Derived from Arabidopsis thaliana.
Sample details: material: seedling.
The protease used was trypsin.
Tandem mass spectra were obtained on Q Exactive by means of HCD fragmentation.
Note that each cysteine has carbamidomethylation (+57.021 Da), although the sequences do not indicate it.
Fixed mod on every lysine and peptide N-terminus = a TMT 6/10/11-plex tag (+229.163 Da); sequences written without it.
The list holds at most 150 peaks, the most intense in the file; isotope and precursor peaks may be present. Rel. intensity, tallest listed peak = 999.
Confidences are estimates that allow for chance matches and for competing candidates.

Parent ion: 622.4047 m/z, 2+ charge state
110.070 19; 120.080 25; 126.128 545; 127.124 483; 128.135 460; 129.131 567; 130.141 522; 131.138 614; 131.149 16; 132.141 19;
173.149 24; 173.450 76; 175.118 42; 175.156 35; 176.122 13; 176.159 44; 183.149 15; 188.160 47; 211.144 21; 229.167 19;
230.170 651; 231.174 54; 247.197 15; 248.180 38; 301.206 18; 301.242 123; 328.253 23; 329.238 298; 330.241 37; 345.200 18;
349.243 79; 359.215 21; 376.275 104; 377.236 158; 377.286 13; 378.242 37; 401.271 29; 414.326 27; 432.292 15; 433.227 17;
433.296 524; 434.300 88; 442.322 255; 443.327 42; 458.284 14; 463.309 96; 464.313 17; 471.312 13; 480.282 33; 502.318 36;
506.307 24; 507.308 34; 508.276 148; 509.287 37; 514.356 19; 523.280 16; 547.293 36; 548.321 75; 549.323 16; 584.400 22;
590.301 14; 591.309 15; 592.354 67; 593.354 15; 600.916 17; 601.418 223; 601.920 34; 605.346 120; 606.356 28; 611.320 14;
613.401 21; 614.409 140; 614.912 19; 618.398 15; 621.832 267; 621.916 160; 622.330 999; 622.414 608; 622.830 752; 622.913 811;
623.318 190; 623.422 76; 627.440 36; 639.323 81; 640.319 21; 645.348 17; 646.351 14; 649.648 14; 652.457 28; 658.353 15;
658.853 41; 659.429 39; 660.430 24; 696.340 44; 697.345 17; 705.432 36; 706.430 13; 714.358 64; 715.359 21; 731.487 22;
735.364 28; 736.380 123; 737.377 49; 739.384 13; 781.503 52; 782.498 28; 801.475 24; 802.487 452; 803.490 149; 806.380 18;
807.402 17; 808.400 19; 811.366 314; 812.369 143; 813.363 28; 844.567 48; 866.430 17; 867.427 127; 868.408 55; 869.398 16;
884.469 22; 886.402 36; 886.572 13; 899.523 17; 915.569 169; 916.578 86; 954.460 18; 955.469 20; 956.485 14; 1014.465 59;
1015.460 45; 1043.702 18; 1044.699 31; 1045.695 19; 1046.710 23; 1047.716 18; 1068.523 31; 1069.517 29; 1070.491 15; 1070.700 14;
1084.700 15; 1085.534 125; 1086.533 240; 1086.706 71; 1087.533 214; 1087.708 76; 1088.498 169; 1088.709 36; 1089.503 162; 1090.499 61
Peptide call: VLPLESK 99%
PTMs: only the fixed ones; Elemental formula: C52[13C]8H104N10[15N]2O15; Monoisotopic mass: 1242.7953 Da; Precursor neutral mass: 1242.795 Da; Residues whose order the peaks leave open: none
Peak labels:
ion	m/z
tag reporter	126.128
tag reporter	127.124
tag reporter	128.135
tag reporter	129.131
tag reporter	130.141
tag reporter	131.138
tag reporter	131.149
tag reporter isotope	132.141
cleaved tag	230.170
cleaved tag isotope	231.174
a1+	301.242
b1+	329.238
b1+ isotope	330.241
y1+	376.275
a2+	414.326
b2+	442.322
b2+ isotope	443.327
y6++	458.284
y2+	463.309
y2+ isotope	464.313
y3+	592.354
y3+ isotope	593.354
prec-H2O++	613.401
b4+	652.457
y4+	705.432
y4+ isotope	706.430
b5+	781.503
y5+	802.487
y5+ isotope	803.490
y6+	915.569
y6+ isotope	916.578